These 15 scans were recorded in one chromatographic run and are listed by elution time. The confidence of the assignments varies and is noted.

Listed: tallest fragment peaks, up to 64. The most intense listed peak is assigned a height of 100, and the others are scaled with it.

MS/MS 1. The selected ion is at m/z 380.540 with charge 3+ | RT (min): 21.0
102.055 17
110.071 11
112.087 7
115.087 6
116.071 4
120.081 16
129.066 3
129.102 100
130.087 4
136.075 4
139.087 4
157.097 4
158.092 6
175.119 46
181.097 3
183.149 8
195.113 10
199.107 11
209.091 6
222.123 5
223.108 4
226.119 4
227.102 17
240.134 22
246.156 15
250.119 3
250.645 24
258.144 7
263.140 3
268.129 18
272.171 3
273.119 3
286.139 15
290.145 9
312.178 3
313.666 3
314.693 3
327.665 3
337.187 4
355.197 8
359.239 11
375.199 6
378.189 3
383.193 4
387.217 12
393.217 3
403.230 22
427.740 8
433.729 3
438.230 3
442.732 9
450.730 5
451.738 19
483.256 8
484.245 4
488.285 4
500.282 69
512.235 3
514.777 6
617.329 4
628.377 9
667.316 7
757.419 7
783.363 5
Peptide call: [Formyl]-KEPEKPIDR
ID confidence: leaning
Close rivals: none close
Identified fragments: 129.102 (a1+) | 500.282 (y4+) | 175.119 (y1+) | 250.645 (y4++) | 403.230 (y3+) | 268.129 (b2-H2O+) | 102.055 (immonium E) | 227.102 (internal-EP) | 286.139 (b2+) | 199.107 (internal-EP-CO) | 628.377 (y5+) | 290.145 (y2+) | 355.197 (a3+) | 427.740 (y7++) | 757.419 (y6+) | 112.087 (immonium R-NH3) | 258.144 (a2+) | 209.091 (internal-EP-H2O) | 158.092 (y1-NH3+) | 157.097 (b1+) | 383.193 (b3+) | 273.119 (y2-NH3+) | 314.693 (y5++) | 512.235 (b4+)

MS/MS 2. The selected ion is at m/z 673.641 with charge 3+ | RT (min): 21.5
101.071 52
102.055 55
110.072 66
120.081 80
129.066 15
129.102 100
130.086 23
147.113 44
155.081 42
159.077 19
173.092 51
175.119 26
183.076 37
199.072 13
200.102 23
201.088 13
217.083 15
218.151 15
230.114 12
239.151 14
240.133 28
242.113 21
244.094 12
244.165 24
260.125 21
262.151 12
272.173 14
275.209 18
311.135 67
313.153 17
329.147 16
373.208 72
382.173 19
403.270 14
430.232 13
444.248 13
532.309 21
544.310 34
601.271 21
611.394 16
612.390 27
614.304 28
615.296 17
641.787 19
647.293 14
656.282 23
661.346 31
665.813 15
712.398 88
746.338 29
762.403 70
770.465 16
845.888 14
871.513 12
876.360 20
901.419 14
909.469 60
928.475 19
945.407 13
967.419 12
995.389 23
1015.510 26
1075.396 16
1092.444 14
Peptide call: EAQAQHN[Deamidated]NSEFTEEQKK
ID confidence: tentative
Close rivals: EAQAQHNN[Deamidated]SEFTEEQKK [tentative]
Species: Homo sapiens
Identified fragments for the leading candidate: 129.102 (y1-H2O+) | 120.081 (immonium F) | 762.403 (y6+) | 311.135 (b3-H2O+) | 110.072 (immonium H) | 909.469 (y7+) | 102.055 (a1+) | 101.071 (immonium Q) | 173.092 (a2+) | 147.113 (y1+) | 183.076 (b2-H2O+) | 661.346 (y5+) | 746.338 (y12++) | 130.086 (y1-NH3+) | 200.102 (internal-AQ) | 532.309 (y4+) | 876.360 (b8-H2O+) | 382.173 (b4-H2O+) | 275.209 (y2+) | 329.147 (b3+) | 217.083 (internal-SE) | 403.270 (y3+) | 1092.444 (b10-H2O+) | 647.293 (b6-H2O+) | 901.419 (y15-NH3++) | 845.888 (y14++) | 199.072 (internal-SE-H2O) | 201.088 (b2+)

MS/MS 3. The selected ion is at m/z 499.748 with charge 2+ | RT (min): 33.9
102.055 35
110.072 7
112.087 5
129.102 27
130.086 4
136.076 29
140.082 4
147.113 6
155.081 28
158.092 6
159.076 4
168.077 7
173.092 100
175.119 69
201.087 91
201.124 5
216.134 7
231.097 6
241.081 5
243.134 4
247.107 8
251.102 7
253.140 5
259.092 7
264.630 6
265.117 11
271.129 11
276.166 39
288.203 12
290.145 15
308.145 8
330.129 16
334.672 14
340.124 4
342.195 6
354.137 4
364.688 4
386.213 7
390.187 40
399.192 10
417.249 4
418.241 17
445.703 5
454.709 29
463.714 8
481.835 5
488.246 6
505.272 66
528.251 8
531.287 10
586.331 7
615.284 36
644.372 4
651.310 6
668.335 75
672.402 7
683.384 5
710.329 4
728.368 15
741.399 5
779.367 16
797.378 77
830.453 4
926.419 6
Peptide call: [Formyl]-EIISHDTR
ID confidence: tentative
Close rivals: none close
Identified fragments: 175.119 (y1+) | 276.166 (y2+) | 615.284 (y5+) | 102.055 (immonium E) | 728.368 (y6+) | 271.129 (b2+) | 528.251 (y4+) | 308.145 (y5++) | 110.072 (immonium H) | 264.630 (y4++) | 158.092 (y1-NH3+) | 112.087 (immonium R-NH3) | 364.688 (y6++) | 243.134 (a2+)

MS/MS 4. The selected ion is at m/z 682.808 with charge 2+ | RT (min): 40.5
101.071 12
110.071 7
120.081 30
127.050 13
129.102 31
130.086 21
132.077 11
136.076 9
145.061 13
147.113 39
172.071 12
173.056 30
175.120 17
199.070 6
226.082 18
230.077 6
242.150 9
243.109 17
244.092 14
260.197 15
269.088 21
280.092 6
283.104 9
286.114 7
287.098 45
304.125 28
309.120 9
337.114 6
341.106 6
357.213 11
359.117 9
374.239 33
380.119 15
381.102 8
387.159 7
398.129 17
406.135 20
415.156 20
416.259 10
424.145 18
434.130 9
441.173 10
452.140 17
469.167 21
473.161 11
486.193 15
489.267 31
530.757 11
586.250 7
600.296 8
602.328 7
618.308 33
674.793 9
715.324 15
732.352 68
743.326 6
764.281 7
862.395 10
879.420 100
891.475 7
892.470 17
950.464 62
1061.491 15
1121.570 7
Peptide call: N[Deamidated]GNQAFNEDNLK
ID confidence: fairly confident
Close rivals: NGN[Deamidated]QAFNEDNLK [doubtful]
Monoisotopic mass: 1363.6004 Da; Bond coverage: 10 of 11; Species: Homo sapiens
Identified fragments for the leading candidate: 879.420 (y7+) | 732.352 (y6+) | 950.464 (y8+) | 287.098 (b3+) | 147.113 (y1+) | 374.239 (y3+) | 618.308 (y5+) | 489.267 (y4+) | 129.102 (y1-H2O+) | 173.056 (b2+) | 120.081 (immonium F) | 130.086 (y1-NH3+) | 469.167 (b5-NH3+) | 269.088 (b3-H2O+) | 415.156 (b4+) | 226.082 (internal-NE-H2O) | 243.109 (internal-NQ) | 398.129 (b4-NH3+) | 260.197 (y2+) | 715.324 (y6-NH3+) | 486.193 (b5+) | 1061.491 (y9-NH3+) | 244.092 (internal-NE) | 145.061 (a2+) | 101.071 (immonium Q) | 172.071 (internal-GN) | 530.757 (y9-H2O++) | 357.213 (y3-NH3+) | 473.161 (internal-NEDN) | 862.395 (y7-NH3+) | 359.117 (internal-NED) | 600.296 (y5-H2O+) | 387.159 (a4+) | 341.106 (internal-NED-H2O) | 230.077 (internal-DN)

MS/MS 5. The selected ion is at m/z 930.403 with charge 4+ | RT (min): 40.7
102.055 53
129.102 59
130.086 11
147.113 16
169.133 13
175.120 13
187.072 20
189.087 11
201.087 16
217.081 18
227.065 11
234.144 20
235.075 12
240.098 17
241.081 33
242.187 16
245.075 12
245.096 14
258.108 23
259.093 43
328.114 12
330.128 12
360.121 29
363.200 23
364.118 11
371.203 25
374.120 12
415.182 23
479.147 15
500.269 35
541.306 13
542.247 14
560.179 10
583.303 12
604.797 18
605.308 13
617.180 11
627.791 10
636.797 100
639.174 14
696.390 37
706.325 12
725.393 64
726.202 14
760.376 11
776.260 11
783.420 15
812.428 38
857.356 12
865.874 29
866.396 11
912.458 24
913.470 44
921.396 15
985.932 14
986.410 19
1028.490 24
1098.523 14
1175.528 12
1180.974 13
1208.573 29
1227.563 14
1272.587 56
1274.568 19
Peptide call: IKEEPVSEEGEEDEEQEAEEEPM[Oxidation]DTSPSGLHSK with an M+2 precursor
ID confidence: confident
Close rivals: none close
Monoisotopic mass: 3715.5690 Da; Bond coverage: 19 of 32; Species: Homo sapiens
Identified fragments: 636.797 (y12++) | 725.393 (y7+) | 129.102 (y1-H2O+) | 1272.587 (y12+) | 102.055 (immonium E) | 913.470 (y9+) | 259.093 (internal-EE) | 812.428 (y8+) | 696.390 (b6+) | 500.269 (b4+) | 241.081 (internal-EE-H2O) | 360.121 (internal-PM[Oxidation]D) | 865.874 (y16++) | 371.203 (y3+) | 1028.490 (y10+) | 912.458 (b8+) | 363.200 (y7++) | 258.108 (internal-EQ) | 234.144 (y2+) | 187.072 (internal-EG) | 604.797 (y12-CH4SO++) | 217.081 (internal-SE) | 240.098 (internal-EQ-H2O) | 201.087 (internal-EA) | 147.113 (y1+) | 242.187 (b2+) | 783.420 (b7+) | 921.396 (y17-H2O++) | 985.932 (y18-NH3++) | 542.247 (internal-PVSEE) | 1227.563 (b11+) | 1098.523 (b10+) | 245.096 (internal-PM[Oxidation]) | 541.306 (y5+) | 1180.974 (y21++) | 330.128 (internal-EAE) | 374.120 (internal-EED) | 857.356 (y16-NH3++) | 1175.528 (y11+) | 245.075 (internal-ED) | 130.086 (y1-NH3+) | 364.118 (internal-M[Oxidation]DT) | 189.087 (internal-TS) | 227.065 (internal-ED-H2O) | 627.791 (y12-H2O++)

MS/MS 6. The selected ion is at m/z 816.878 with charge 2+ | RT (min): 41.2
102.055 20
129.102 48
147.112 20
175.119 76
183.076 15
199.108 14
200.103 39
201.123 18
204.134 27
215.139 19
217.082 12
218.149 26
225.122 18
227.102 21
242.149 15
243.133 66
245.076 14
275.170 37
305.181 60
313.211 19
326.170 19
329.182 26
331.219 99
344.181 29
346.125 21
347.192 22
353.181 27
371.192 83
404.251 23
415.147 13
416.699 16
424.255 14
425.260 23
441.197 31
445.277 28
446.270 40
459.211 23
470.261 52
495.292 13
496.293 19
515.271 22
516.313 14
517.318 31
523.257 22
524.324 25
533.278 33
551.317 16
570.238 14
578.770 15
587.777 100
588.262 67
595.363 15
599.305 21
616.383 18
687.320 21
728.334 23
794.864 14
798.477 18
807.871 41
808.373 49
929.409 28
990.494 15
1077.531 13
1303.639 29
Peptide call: [Formyl]-TLTDEVNSPDSDRR
ID confidence: fairly confident
Close rivals: none close
Monoisotopic mass: 1631.7387 Da; Bond coverage: 9 of 13; Species: Homo sapiens
Identified fragments: 587.777 (y10++) | 331.219 (y2+) | 175.119 (y1+) | 243.133 (b2+) | 808.373 (precursor-H2O++ 13C) | 807.871 (precursor-H2O++) | 533.278 (y4+) | 441.197 (b4-H2O+) | 344.181 (b3+) | 929.409 (y8-NH3+) | 459.211 (b4+) | 728.334 (y6-NH3+) | 523.257 (y9++) | 515.271 (y4-H2O+) | 687.320 (b6+) | 346.125 (internal-TDE) | 102.055 (a1+) | 326.170 (b3-H2O+) | 215.139 (a2+) | 313.211 (y2-H2O+) | 225.122 (b2-H2O+) | 416.699 (y7++) | 578.770 (y10-H2O++) | 245.076 (internal-DE) | 570.238 (b5-H2O+) | 415.147 (internal-PDSD) | 217.082 (internal-TD)

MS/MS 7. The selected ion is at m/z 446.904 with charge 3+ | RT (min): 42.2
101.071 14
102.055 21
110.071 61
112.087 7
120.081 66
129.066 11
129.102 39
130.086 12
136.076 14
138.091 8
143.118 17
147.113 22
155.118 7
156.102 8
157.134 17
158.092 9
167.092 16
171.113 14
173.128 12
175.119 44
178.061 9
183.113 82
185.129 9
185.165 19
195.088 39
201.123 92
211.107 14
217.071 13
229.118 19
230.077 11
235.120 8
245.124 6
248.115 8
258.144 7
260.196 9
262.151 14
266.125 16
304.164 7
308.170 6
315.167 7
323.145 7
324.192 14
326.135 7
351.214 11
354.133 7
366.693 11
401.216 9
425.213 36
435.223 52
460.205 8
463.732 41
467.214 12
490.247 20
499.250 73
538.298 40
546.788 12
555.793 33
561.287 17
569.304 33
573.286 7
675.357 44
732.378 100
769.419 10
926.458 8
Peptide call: EVLAGHGHLYSR
ID confidence: confident
Close rivals: none close
Monoisotopic mass: 1337.6840 Da; Bond coverage: 10 of 11; Species: Homo sapiens; Peptide ends: one end was not made by the enzyme
Identified fragments: 732.378 (y6+) | 201.123 (a2+) | 499.250 (y9++) | 110.071 (immonium H) | 435.223 (y7++) | 675.357 (y5+) | 175.119 (y1+) | 463.732 (y8++) | 538.298 (y4+) | 195.088 (internal-GH) | 425.213 (y3+) | 555.793 (y10++) | 102.055 (a1+) | 490.247 (y9-H2O++) | 229.118 (b2+) | 157.134 (internal-LA-CO) | 266.125 (internal-AGH) | 167.092 (internal-GH-CO) | 262.151 (y2+) | 211.107 (b2-H2O+) | 136.076 (immonium Y) | 101.071 (internal-AG-CO) | 324.192 (b3-H2O+) | 546.788 (y10-H2O++) | 129.066 (internal-AG) | 366.693 (y6++) | 158.092 (y1-NH3+) | 185.129 (internal-LA) | 926.458 (y8+) | 304.164 (b6++) | 323.145 (internal-AGHG) | 112.087 (immonium R-NH3) | 245.124 (y2-NH3+) | 308.170 (internal-GHL)

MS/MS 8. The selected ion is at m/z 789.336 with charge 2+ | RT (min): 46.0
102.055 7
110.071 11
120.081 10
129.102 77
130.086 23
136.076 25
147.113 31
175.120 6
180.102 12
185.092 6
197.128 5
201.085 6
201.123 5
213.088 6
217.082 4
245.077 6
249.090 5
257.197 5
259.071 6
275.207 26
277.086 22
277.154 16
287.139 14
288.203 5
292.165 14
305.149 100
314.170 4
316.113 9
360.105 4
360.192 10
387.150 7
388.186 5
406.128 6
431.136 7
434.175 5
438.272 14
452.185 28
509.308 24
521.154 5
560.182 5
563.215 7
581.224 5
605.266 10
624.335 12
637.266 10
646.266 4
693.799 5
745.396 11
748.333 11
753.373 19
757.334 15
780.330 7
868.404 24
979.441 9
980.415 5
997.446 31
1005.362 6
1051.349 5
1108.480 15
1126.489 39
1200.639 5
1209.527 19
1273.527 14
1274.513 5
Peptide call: [Formyl]-YLM[Oxidation]EEDEDAYKK
ID confidence: fairly confident
Close rivals: none close
Monoisotopic mass: 1576.6603 Da; Bond coverage: 10 of 11; Species: Homo sapiens
Identified fragments: 305.149 (b2+) | 129.102 (y1-H2O+) | 1126.489 (y9+) | 997.446 (y8+) | 147.113 (y1+) | 452.185 (b3+) | 275.207 (y2+) | 136.076 (immonium Y) | 868.404 (y7+) | 509.308 (y4+) | 130.086 (y1-NH3+) | 277.086 (internal-M[Oxidation]E) | 753.373 (y6+) | 1209.527 (y10-CH4SO+) | 277.154 (a2+) | 757.334 (precursor-CH4SO++) | 1108.480 (y9-H2O+) | 287.139 (b2-H2O+) | 438.272 (y3+) | 1273.527 (y10+) | 292.165 (internal-YK) | 624.335 (y5+) | 605.266 (y10-CH4SO++) | 637.266 (y10++) | 979.441 (y8-H2O+) | 316.113 (internal-EDA) | 780.330 (precursor-H2O++) | 563.215 (b4-H2O+) | 102.055 (immonium E) | 245.077 (internal-ED) | 406.128 (internal-M[Oxidation]EE) | 1005.362 (b8-CH4SO+) | 257.197 (y2-H2O+) | 581.224 (b4+) | 388.186 (b3-CH4SO+) | 249.090 (internal-M[Oxidation]E-CO) | 434.175 (b3-H2O+) | 521.154 (internal-M[Oxidation]EED) | 980.415 (y8-NH3+) | 1051.349 (b8-H2O+) | 360.105 (internal-DED) | 217.082 (internal-ED-CO)

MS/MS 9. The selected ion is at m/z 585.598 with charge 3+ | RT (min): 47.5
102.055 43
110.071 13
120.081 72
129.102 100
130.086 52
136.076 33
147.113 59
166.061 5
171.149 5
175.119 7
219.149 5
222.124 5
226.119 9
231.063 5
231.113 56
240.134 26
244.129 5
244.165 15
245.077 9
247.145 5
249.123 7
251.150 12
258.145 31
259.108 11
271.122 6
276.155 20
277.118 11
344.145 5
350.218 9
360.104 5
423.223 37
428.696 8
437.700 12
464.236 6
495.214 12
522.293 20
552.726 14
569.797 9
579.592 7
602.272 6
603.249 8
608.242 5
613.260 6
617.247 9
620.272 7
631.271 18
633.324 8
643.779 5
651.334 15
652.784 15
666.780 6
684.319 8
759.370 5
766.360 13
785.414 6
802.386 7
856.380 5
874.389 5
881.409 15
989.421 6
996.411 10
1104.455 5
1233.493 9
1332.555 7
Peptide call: EFE[Dehydrated]KDKDDDEVFEK
ID confidence: leaning
Close rivals: E[Dehydrated]FEKDKDDDEVFEK [doubtful]
Species: Homo sapiens
Identified fragments for the leading candidate: 129.102 (y1-H2O+) | 120.081 (immonium F) | 147.113 (y1+) | 130.086 (y1-NH3+) | 102.055 (a1+) | 423.223 (y3+) | 258.145 (y2-H2O+) | 240.134 (internal-E[Dehydrated]K) | 276.155 (y2+) | 522.293 (y4+) | 631.271 (b5+) | 651.334 (y5+) | 552.726 (b9++) | 766.360 (y6+) | 437.700 (b7++) | 495.214 (b8++) | 277.118 (b2+) | 259.108 (b2-H2O+) | 996.411 (y8+) | 617.247 (b10++) | 1233.493 (b10+) | 245.077 (internal-DE) | 684.319 (y11++) | 633.324 (y5-H2O+) | 428.696 (b7-H2O++) | 249.123 (a2+) | 579.592 (precursor-H2O+++) | 620.272 (y10++) | 1332.555 (b11+) | 666.780 (b11++) | 989.421 (b8+) | 613.260 (b5-H2O+) | 874.389 (b7+) | 219.149 (internal-VF-CO) | 231.063 (internal-DD) | 759.370 (b6+) | 344.145 (internal-DEV) | 1104.455 (b9+) | 247.145 (internal-VF) | 608.242 (b10-H2O++) | 244.129 (internal-KD) | 222.124 (internal-E[Dehydrated]K-H2O) | 856.380 (b7-H2O+) | 360.104 (internal-DDE)

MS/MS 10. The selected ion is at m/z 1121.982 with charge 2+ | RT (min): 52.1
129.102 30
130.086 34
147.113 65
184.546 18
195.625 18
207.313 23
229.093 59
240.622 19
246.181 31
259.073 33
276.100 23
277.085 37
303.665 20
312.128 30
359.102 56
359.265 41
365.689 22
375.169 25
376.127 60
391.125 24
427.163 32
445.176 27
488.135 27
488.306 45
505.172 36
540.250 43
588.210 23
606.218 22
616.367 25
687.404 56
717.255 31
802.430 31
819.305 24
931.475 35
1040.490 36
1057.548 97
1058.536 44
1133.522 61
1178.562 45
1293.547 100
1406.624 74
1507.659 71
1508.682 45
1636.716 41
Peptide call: NNM[Oxidation]ETETLC[Carbamidomethyl]SDEDAQELVK with an M+1 precursor
ID confidence: confident
Close rivals: none close
Monoisotopic mass: 2240.9413 Da; Bond coverage: 14 of 18; Species: Homo sapiens
Identified fragments: 1293.547 (y11+) | 147.113 (y1+) | 1133.522 (y10+) | 376.127 (b3+) | 229.093 (b2+) | 687.404 (y6+) | 359.102 (b3-NH3+) | 488.306 (y4+) | 359.265 (y3+) | 277.085 (internal-M[Oxidation]E) | 505.172 (b4+) | 931.475 (y8+) | 130.086 (y1-NH3+) | 259.073 (internal-M[Oxidation]E-H2O) | 802.430 (y7+) | 246.181 (y2+) | 717.255 (b6-H2O+) | 312.128 (b3-CH4SO+) | 129.102 (y1-H2O+) | 616.367 (y5+) | 375.169 (internal-TLC[Carbamidomethyl]) | 391.125 (internal-NM[Oxidation]E) | 588.210 (b5-H2O+) | 606.218 (b5+)

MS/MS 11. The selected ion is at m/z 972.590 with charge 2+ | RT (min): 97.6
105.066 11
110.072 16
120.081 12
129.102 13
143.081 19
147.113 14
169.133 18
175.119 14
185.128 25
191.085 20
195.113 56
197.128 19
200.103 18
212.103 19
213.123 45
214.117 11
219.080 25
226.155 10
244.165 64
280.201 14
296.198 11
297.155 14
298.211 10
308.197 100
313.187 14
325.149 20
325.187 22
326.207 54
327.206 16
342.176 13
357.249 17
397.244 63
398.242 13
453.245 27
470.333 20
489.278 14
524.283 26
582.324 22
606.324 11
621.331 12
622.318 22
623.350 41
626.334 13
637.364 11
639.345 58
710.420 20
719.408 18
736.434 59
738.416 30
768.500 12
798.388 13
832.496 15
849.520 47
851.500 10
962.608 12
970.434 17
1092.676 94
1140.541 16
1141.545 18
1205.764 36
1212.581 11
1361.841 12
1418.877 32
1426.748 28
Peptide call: TPVVLKATAGLRLLPEHK with an M+1 precursor
ID confidence: doubtful
Close rivals: none close
Identified fragments: 397.244 (b4+) | 736.434 (y6+) | 623.350 (y5+) | 719.408 (y6-NH3+) | 110.072 (immonium H) | 147.113 (y1+) | 129.102 (y1-H2O+) | 606.324 (y5-NH3+)

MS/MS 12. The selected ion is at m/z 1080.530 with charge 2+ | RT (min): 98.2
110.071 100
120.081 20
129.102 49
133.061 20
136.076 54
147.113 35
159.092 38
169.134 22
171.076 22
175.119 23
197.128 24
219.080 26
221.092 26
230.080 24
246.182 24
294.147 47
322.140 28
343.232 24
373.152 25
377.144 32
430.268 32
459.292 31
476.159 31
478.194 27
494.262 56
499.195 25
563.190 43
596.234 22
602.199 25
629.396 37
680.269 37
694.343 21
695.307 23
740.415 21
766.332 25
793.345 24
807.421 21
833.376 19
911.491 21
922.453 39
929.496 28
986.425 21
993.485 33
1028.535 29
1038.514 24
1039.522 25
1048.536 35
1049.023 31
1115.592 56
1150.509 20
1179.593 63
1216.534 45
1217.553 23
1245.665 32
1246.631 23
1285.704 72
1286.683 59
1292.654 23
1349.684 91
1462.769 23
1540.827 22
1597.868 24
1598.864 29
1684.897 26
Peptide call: [Formyl]-YM[Oxidation]HSGPVVAMVWEGLNVVK
ID confidence: leaning
Close rivals: none close
Identified fragments: 110.071 (immonium H) | 136.076 (immonium Y) | 129.102 (y1-H2O+) | 1216.534 (b11+) | 563.190 (b4+) | 159.092 (immonium W) | 629.396 (y6+) | 147.113 (y1+) | 1048.536 (precursor-CH4SO++) | 1245.665 (y11+) | 459.292 (y4+) | 476.159 (b3+) | 1598.864 (y15+ 13C) | 1684.897 (y16+) | 766.332 (b13++) | 602.199 (b5-H2O+) | 373.152 (internal-WEG) | 499.195 (b4-CH4SO+) | 1597.868 (y15+) | 246.182 (y2+) | 1540.827 (y14+) | 911.491 (y17++) | 740.415 (y7-H2O+) | 986.425 (b9+)

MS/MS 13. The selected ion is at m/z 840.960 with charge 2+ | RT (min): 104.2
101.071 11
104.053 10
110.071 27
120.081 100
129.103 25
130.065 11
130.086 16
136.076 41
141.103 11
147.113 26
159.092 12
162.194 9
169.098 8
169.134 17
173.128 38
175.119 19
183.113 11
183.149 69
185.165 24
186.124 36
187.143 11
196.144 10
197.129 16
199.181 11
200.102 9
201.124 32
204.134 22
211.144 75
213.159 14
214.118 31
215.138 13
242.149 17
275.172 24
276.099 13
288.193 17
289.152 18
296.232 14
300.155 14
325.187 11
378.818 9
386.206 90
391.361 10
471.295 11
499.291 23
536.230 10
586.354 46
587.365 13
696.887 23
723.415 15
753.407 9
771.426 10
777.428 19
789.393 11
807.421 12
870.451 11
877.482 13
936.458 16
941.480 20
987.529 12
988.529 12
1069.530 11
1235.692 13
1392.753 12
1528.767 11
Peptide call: [Formyl]-LFPLIQAM[Oxidation]HPTLAGK
ID confidence: fairly confident
Close rivals: none close
Monoisotopic mass: 1679.9069 Da; Bond coverage: 10 of 14
Identified fragments: 120.081 (immonium F) | 386.206 (b3+) | 586.354 (y6+) | 186.124 (y2-H2O+) | 110.071 (immonium H) | 147.113 (y1+) | 129.103 (y1-H2O+) | 275.172 (y3+) | 499.291 (b4+) | 696.887 (y13++) | 204.134 (y2+) | 941.480 (y9+) | 289.152 (b2+) | 242.149 (internal-LAG) | 130.086 (y1-NH3+) | 723.415 (y7+) | 877.482 (y9-CH4SO+) | 1392.753 (y13+) | 101.071 (immonium Q) | 870.451 (y8+) | 471.295 (y5-H2O+) | 104.053 (immonium M)

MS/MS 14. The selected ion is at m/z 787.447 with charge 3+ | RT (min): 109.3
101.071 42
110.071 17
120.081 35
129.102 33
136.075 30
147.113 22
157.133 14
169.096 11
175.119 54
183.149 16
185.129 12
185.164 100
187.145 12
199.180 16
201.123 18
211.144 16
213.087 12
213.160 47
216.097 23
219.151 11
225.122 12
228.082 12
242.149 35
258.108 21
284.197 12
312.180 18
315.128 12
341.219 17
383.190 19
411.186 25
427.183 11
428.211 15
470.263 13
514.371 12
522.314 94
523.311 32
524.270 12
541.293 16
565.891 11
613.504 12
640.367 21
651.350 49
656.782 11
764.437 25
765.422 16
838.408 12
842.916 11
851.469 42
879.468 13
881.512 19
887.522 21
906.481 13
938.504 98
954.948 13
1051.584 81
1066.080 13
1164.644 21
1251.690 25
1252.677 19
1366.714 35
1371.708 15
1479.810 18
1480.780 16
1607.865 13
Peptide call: VLQEGLLQLDSILSSLEPLHR
ID confidence: confident
Close rivals: none close
Monoisotopic mass: 2359.3111 Da; Bond coverage: 16 of 20; Species: Homo sapiens
Identified fragments: 185.164 (a2+) | 938.504 (y8+) | 522.314 (y4+) | 1051.584 (y9+) | 175.119 (y1+) | 651.350 (y5+) | 213.160 (b2+) | 851.469 (y7+) | 101.071 (immonium Q) | 242.149 (internal-LQ) | 1366.714 (y12+) | 764.437 (y6+) | 1251.690 (y11+) | 258.108 (internal-QE) | 640.367 (b6+) | 881.512 (b8+) | 201.123 (internal-SI) | 1479.810 (y13+) | 312.180 (y2+) | 341.219 (b3+) | 110.071 (immonium H) | 211.144 (internal-PL) | 183.149 (internal-PL-CO) | 428.211 (internal-LQEG) | 1066.080 (y19-NH3++) | 470.263 (b4+) | 1607.865 (y14+) | 315.128 (internal-QEG) | 284.197 (internal-GLL)

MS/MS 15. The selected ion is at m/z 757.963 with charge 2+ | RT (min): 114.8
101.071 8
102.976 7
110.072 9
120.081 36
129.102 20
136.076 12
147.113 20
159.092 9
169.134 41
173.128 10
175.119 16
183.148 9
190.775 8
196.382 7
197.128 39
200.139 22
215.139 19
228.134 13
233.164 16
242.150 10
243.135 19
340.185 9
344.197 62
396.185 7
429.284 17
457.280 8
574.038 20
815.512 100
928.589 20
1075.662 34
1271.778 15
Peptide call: IEPVFIPLVLAFR with an M+1 precursor
ID confidence: confident
Close rivals: none close
Monoisotopic mass: 1512.9068 Da; Bond coverage: 6 of 12; Species: Homo sapiens
Identified fragments: 815.512 (y7+) | 344.197 (internal-PVF) | 169.134 (internal-PV-CO) | 197.128 (internal-PV) | 120.081 (immonium F) | 1075.662 (y9+) | 928.589 (y8+) | 215.139 (a2+) | 243.135 (b2+) | 175.119 (y1+) | 1271.778 (y11+) | 340.185 (b3+) | 457.280 (internal-PVFI)

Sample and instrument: Sample species: Homo sapiens. Experimental condition: strain: VCaP; material: prostate cancer cell line. The digesting enzyme was trypsin. Acquisition details: instrument Q Exactive Plus, fragmentation HCD.